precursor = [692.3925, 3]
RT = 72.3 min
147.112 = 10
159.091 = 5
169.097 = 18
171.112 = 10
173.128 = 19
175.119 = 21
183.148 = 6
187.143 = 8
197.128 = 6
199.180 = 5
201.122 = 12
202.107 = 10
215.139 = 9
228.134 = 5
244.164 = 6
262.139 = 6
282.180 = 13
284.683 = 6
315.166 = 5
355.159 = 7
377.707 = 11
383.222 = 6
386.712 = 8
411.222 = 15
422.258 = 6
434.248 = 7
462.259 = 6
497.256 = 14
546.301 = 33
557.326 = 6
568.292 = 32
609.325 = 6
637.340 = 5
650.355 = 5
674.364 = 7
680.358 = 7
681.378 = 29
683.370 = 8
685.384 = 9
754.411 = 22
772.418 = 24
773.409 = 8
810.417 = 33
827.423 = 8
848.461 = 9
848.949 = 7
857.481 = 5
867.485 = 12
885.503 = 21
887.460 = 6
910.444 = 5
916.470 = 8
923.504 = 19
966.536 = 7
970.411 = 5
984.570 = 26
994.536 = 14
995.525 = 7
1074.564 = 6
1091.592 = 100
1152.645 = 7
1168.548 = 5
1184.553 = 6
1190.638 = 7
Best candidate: (ac)-KISSVQSIVPALEIANAHR
Confidence: very likely, 90%
Mods: acetylation on the N-terminus
Theoretical neutral mass: 2074.1535 Da
Precursor error: +1.1 ppm
Share of listed intensity explained: 71%
Backbone bonds with an ion: 13 of 18
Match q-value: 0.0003
Protein match: 60 kDa heat shock protein, mitochondrial (Hspd1, P63038)
Residues: 250-268
Observed mass: 2074.156 Da
Residues whose order the peaks leave open: I2-V5, N16-H18
Fragment matches:
mz,ion
169.097,internal PA
171.112,b1
173.128,internal IS-CO
175.119,y1
197.128,internal VP
201.122,internal IS
228.134,internal VQ
282.180,internal PAL
315.166,internal SVQ
377.707,b7-H2O^2
386.712,b7^2
411.222,internal PALE
434.248,b8-H2O^2
462.259,y8^2
497.256,y4
546.301,y10^2
557.326,b5
568.292,y5
681.378,y6
685.384,b6
754.411,b7-H2O
772.418,b7
810.417,y7
867.485,b8-H2O
885.503,b8
923.504,y8
984.570,b9
994.536,y9
1074.564,y10-NH3
1091.592,y10

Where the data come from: Species of origin: Mus musculus. Sample details: strain: C57BL/6; material: jejunum enterocytes. The protein sample was treated with trypsin for digestion. Fragmentation mode: HCD.